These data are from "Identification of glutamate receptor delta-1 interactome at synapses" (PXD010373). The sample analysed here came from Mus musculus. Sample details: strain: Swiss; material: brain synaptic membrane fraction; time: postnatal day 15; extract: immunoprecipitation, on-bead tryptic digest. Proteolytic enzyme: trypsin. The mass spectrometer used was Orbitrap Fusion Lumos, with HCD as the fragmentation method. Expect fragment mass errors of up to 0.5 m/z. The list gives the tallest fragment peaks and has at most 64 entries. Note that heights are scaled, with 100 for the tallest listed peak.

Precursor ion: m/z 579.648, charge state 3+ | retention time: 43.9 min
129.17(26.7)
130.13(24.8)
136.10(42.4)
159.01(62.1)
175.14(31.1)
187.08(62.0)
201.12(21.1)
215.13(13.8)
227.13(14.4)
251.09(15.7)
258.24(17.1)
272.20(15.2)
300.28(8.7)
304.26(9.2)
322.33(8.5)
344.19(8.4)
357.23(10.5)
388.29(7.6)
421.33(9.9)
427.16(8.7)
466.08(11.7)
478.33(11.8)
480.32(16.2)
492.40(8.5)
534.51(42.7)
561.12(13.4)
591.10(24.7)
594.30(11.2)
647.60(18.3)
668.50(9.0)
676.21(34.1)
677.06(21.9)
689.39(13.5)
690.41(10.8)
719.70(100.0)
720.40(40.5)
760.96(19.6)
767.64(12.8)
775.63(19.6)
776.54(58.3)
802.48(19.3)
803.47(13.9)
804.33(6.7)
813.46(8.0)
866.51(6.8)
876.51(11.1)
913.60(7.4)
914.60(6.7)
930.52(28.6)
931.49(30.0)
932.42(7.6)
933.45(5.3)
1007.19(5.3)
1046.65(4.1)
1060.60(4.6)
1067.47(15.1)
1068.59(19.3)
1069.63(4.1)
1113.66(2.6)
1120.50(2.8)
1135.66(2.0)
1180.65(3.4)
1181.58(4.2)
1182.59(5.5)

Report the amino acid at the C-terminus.
Arginine [R].

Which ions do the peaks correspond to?
y1 175.14
y2 304.26
y4 561.12
y5 689.39
y6 802.48
y7 930.52
y7++ 466.08
y8 1067.47
y8++ 534.51
y9 1180.65
y9++ 591.10
y10++ 647.60
y11++ 676.21
y12++ 719.70
y12+++ 480.32
b2 187.08
b3 300.28
y7-NH3 913.60
a2 159.01
a3 272.20

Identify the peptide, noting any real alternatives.
GELSGLLHQLQEKER 0.99

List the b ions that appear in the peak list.
b2 and b3.